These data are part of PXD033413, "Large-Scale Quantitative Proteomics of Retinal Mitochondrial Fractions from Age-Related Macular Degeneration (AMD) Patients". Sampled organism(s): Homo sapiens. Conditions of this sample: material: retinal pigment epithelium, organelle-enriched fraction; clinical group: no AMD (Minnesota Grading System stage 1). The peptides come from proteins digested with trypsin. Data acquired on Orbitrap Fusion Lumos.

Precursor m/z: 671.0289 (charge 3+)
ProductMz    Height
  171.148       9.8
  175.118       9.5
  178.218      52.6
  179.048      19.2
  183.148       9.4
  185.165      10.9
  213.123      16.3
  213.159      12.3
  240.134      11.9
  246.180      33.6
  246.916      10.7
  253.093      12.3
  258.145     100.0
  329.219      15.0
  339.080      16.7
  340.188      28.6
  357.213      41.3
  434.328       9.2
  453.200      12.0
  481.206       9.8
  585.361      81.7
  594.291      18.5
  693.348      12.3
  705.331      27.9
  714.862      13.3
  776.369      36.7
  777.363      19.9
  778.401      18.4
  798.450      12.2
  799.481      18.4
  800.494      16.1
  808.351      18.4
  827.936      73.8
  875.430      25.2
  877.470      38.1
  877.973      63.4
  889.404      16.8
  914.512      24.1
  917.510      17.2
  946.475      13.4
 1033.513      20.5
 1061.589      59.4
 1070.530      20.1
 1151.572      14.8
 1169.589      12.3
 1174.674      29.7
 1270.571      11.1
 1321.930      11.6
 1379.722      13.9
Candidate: SGLVVEDHLFDTLPLEVK
Confidence in the match: very high, 99%
Modifications: none; Chemical formula: C92H147N21O29; Theoretical neutral mass: 2010.0674 Da; Precursor mass error: -1.2 ppm; Bonds covered: 9 of 17; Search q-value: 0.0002; Organism: Homo sapiens; Observed mass: 2010.065 Da; Stretches of unproven order: S1-L3, E6-H8, T12-L13, P14-E16, V17-K18
Ion assignments:
185.17  LV-CO internal
213.16  LV internal
240.13  b3-H2O
246.18  y2
253.09  DH internal
258.15  b3
329.22  a4
340.19  PLE internal
357.21  b4
481.21  VEDH internal
585.36  y5
778.40  y13^2+
799.48  y7
827.94  y14^2+
877.47  y15^2+
877.97  y15^2+ iso1
914.51  y8
1061.59  y9
1174.67  y10